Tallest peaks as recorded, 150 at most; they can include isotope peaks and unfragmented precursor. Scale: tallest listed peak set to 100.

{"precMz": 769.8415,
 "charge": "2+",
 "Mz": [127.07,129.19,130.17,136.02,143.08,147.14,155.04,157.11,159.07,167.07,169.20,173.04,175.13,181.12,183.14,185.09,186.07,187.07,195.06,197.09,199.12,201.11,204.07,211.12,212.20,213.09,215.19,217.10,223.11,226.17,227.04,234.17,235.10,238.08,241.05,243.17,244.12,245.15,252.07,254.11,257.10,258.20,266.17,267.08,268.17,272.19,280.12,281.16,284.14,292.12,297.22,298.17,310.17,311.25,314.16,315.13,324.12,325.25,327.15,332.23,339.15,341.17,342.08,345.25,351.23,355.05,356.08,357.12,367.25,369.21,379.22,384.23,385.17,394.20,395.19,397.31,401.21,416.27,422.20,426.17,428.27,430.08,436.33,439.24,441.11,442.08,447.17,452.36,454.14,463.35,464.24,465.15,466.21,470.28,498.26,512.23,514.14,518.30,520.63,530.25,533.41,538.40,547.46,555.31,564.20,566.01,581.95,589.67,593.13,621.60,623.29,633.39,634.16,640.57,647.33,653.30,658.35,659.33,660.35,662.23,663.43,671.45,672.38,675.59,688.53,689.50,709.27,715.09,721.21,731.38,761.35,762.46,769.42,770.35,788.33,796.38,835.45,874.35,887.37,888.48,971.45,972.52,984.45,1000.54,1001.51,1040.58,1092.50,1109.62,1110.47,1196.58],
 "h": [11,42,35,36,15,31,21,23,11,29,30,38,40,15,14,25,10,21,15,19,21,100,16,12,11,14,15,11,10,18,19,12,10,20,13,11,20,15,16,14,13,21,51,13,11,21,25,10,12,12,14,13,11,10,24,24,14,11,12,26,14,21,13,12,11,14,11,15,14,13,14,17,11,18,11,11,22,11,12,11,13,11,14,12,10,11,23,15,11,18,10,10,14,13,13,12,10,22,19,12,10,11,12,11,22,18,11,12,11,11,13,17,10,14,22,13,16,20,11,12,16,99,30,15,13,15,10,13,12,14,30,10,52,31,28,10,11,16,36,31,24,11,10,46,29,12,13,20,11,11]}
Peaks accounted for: 129.19 = y1-H2O, 147.14 = y1, 173.04 = a2, 183.14 = b2-H2O, 201.11 = b2, 258.20 = y2-NH3, 314.16 = b3, 332.23 = y3, 401.21 = b4, 447.17 = y4, 470.28 = b5-H3PO4, 518.30 = y5, 647.33 = y6, 761.35 = y7, 762.46 = y7 isotope, 874.35 = y8 or b8-H2O, 971.45 = y9, 972.52 = y9 isotope, 1040.58 = y10-H3PO4, 1092.50 = b10, 1109.62 = b11-H3PO4, 1110.47 = b11-H3PO4 isotope
Peptide call: AELSS(+79.97)PLNEADGQK
Match confidence: 95%
Modified residues: phosphorylation on S5
Monoisotopic mass: 1537.6661 Da
Precursor mass error: +1.5 ppm
Matched intensity: 20%
Bond coverage: 10 of 13
Source protein: BBSome complex member BBS2 (Bbs2, Q9CWF6)
Location: 361-374
Taxon: Mus musculus
Precursor neutral mass: 1537.668 Da

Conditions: The sample was prepared from Mus musculus. The spectra were recorded on Orbitrap Fusion Lumos. Fragment masses are of low resolution, good to about 0.5 m/z.